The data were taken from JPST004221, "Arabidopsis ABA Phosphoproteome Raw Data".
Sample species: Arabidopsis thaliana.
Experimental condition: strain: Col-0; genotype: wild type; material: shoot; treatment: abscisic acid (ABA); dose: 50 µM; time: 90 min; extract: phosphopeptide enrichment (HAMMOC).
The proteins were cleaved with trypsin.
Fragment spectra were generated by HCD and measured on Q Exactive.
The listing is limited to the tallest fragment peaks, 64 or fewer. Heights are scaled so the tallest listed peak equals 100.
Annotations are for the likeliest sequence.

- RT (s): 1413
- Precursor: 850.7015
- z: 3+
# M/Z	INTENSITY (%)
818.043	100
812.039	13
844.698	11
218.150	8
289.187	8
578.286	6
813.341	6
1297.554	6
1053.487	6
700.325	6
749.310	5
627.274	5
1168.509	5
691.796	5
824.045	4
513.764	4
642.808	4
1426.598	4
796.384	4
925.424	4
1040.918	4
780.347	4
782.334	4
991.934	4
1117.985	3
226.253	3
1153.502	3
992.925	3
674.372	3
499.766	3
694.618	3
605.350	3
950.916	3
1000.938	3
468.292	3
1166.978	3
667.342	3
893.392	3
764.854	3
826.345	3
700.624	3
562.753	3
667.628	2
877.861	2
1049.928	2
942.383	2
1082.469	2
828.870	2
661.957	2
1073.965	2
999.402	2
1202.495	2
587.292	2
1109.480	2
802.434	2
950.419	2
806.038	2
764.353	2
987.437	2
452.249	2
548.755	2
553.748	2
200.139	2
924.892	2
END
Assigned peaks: 218.150 y(2) +AK, 289.187 y(3) +A, 452.249 y(4) +Y, 667.342 y(6) +NT, 796.384 y(7) +E, 925.424 y(8) +E, 1053.487 y(9) +Q, 1168.509 y(10) +D, 1297.554 y(11) +E, 1426.598 y(12) +E, 782.334 y(13)²⁺ +H, 468.292 b(4), 605.350 b(5) +H, 987.437 b(8) +S[Phospho]QS, 562.753 b(9)²⁺ +H, 627.274 b(10)²⁺ +E, 691.796 b(11)²⁺ +E, 749.310 b(12)²⁺ +D, 813.341 b(13)²⁺ +Q, 877.861 b(14)²⁺ +E, 942.383 b(15)²⁺ +E, 999.402 b(16)²⁺ +N, 1049.928 b(17)²⁺ +T, 1166.978 b(19)²⁺ +YA, 1202.495 b(20)²⁺ +A, 200.139 y(2)-H2O, 992.925 y(17)-H3PO4²⁺, 674.372 b(6)-H3PO4, 802.434 b(7)-H3PO4, 513.764 b(9)-H3PO4²⁺, 553.748 b(9)-H2O²⁺, 578.286 b(10)-H3PO4²⁺, 642.808 b(11)-H3PO4²⁺, 700.325 b(12)-H3PO4²⁺, 764.353 b(13)-H3PO4²⁺, 828.870 b(14)-H3PO4²⁺, 893.392 b(15)-H3PO4²⁺, 950.419 b(16)-H3PO4²⁺, 1000.938 b(17)-H3PO4²⁺, 1040.918 b(17)-H2O²⁺, 1082.469 b(18)-H3PO4²⁺, 1117.985 b(19)-H3PO4²⁺, 1153.502 b(20)-H3PO4²⁺, 818.043 precursor-H3PO4³⁺, 844.698 precursor-H2O³⁺, 764.854 b(13)-H3PO4²⁺ iso1, 950.916 b(16)-H3PO4²⁺ iso1
Putative IDs:
* LPTRHS[Phospho]QSHEEDQEENTYAAK [95%]
* LPTRHSQS[Phospho]HEEDQEENTYAAK [5%]
The site of the modification is ambiguous.
Calculated mass: 2549.0820 Da; Error: +0.3 ppm